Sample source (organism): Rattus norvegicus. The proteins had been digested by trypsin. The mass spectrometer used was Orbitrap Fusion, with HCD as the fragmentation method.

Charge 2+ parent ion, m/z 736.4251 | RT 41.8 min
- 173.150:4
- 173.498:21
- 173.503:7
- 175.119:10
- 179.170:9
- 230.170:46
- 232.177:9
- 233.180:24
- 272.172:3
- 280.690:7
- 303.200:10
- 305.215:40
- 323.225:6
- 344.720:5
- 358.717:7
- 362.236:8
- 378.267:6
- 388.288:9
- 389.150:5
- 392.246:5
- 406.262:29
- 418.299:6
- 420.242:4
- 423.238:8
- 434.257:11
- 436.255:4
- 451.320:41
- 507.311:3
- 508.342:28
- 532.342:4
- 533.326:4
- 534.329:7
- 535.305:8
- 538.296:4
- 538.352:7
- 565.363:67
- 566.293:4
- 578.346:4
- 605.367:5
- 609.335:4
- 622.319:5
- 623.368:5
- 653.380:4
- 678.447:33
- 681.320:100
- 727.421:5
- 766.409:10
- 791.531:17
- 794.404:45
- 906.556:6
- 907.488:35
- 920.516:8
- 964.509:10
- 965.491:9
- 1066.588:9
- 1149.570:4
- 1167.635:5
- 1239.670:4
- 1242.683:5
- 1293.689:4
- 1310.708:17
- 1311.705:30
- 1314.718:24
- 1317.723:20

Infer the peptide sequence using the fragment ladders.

The neutral mass calculated from the precursor m/z 736.4251 and charge 2+ is 1470.836 Da.

Start at 19.018 (water plus a proton) and follow the y series from the C-terminus:
y1 451.320: +432.302 = K(+304.21)
y2 508.342: +57.022 = G
y3 565.363: +57.021 = G
y4 678.447: +113.084 = L/I
y5 791.531: +113.084 = L/I
y6 906.556: +115.025 = D
y7 1066.588: +160.032 = C(+57.02)
What is left from the last y ion to MH+: 405.25 = T with the terminal +304.21

The b ladder begins at 1.007 (a proton) and is read from the N-terminus:
b1 406.262: +405.255 = T with the terminal +304.21
b2 566.293: +160.031 = C(+57.02)
b3 681.320: +115.027 = D
b4 794.404: +113.084 = L/I
b5 907.488: +113.084 = L/I
b6 964.509: +57.021 = G
From the last b ion up to MH+ less water: 489.32 = a gap that may be G + K(+304.21) (this step gives no order)

The matched peptide is (tmtpro)-TC(cam)DIIGGK(tmtpro), calculated mass 1470.836 Da. The masses do not tell L from I, so that choice is not read from the ladders.

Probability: 99%
Peak assignments: 305.215 = tag ion; 378.267 = a(1)+; 389.150 = int C(cam)DI; 406.262 = b(1)+; 451.320 = y(1)+; 508.342 = y(2)+; 538.296 = a(2)+; 565.363 = y(3)+; 566.293 = b(2)+; 678.447 = y(4)+; 681.320 = b(3)+; 727.421 = p-H2O++; 766.409 = a(4)+; 791.531 = y(5)+; 794.404 = b(4)+; 906.556 = y(6)+; 907.488 = b(5)+; 964.509 = b(6)+; 1066.588 = y(7)+